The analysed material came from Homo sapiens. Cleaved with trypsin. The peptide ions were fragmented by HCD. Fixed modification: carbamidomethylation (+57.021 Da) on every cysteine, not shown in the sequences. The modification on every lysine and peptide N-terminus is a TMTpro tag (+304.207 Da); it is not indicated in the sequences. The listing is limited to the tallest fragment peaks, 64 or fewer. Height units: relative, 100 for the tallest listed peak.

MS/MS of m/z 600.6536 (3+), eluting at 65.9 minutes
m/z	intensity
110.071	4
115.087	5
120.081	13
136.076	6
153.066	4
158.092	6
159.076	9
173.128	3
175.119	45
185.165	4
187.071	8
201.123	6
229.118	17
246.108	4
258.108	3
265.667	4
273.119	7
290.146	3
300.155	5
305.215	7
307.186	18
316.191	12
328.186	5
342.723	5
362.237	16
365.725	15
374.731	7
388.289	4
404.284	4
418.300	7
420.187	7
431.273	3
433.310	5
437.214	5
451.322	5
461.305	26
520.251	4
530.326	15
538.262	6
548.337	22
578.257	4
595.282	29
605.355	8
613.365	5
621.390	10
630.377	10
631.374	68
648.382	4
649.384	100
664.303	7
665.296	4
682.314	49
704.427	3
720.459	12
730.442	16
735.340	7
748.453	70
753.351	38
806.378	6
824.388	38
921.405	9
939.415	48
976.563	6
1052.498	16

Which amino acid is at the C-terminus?
Arginine (R)

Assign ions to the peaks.
175.12 is y1 +R, 290.15 is y2 +D, 437.21 is y3 +F, 538.26 is y4 +T, 595.28 is y5 +G, 682.31 is y6 +S, 753.35 is y7 +A, 824.39 is y8 +A, 939.42 is y9 +D, 1052.50 is y10 +I, 362.24 is b1 +G, 461.31 is b2 +V, 548.34 is b3 +S, 649.38 is b4 +T, 748.45 is b5 +V, 976.56 is b7 +ID, 158.09 is y1-NH3, 273.12 is y2-NH3, 420.19 is y3-NH3, 520.25 is y4-H2O, 578.26 is y5-NH3, 664.30 is y6-H2O, 735.34 is y7-H2O, 806.38 is y8-H2O, 921.41 is y9-H2O, 530.33 is b3-H2O, 631.37 is b4-H2O, 730.44 is b5-H2O, 433.31 is a2, 621.39 is a4, 720.46 is a5, 159.08 is AS internal, 173.13 is TV-CO internal, 187.07 is DA internal, 201.12 is TV internal, 229.12 is ID internal, 246.11 is SGT internal, 258.11 is DAA internal, 300.16 is IDA internal, 328.19 is VID internal, 120.08 is immonium F, 305.22 is intact tag

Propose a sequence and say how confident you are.
GVSTVIDAASGTFDR
Confidence: 99%
Next best: none

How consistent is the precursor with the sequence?
The mass error is +0.2 ppm, as the calculated m/z is 600.6535.

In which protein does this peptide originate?
BCAS3 microtubule associated cell migration factor (BCAS3, Q9H6U6), residues 814 to 828.